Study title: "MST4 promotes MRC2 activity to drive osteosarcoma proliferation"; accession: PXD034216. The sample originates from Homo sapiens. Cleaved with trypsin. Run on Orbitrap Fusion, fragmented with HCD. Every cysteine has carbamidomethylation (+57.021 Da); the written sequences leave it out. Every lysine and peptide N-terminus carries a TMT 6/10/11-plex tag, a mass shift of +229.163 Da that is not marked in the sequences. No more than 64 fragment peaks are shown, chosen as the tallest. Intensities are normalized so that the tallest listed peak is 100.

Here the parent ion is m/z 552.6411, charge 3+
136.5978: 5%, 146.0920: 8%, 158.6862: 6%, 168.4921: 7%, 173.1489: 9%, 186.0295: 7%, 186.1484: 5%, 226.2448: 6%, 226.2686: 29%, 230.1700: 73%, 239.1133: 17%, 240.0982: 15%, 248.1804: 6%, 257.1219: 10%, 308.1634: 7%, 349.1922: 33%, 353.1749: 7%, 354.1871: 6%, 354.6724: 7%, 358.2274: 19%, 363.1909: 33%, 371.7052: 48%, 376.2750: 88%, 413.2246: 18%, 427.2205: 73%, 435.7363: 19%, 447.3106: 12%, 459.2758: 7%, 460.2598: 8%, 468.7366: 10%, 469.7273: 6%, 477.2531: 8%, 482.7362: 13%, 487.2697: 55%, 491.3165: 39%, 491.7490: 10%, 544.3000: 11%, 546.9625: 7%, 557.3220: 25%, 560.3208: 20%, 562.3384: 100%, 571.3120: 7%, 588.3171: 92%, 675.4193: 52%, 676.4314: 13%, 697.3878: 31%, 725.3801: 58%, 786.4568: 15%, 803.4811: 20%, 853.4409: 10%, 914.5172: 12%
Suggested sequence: QETHQQLADK
Conf.: 0.98
Molecular formula: C65[13C]8H120N18[15N]2O23
Calculated monoisotopic mass: 1654.9044 Da
Matched intensity: 65%
Cleavages seen: 8 of 9
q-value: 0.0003
Protein: Small ribosomal subunit protein uS5m (MRPS5, P82675)
Organism: Homo sapiens
Measured neutral mass: 1654.901 Da
Order not fixed by the main ion series: A8-D9
Assignments:
| m/z | ion |
|---|---|
| 376.2750 | y(1) |
| 562.3384 | y(3) |
| 675.4193 | y(4) |
| 803.4811 | y(5) |
| 358.2274 | b(1) |
| 487.2697 | b(2) |
| 588.3171 | b(3) |
| 725.3801 | b(4) |
| 363.1909 | b(4)^2 |
| 853.4409 | b(5) |
| 427.2205 | b(5)^2 |
| 786.4568 | y(5)-17 |
| 914.5172 | y(6)-17 |
| 354.1871 | b(4)-18^2 |
| 482.7362 | b(6)-17^2 |
| 459.2758 | a(2) |
| 560.3208 | a(3) |
| 546.9625 | precursor-17^3 |
| 239.1133 | internal TH |
| 257.1219 | internal QQ |
| 230.1700 | intact tag |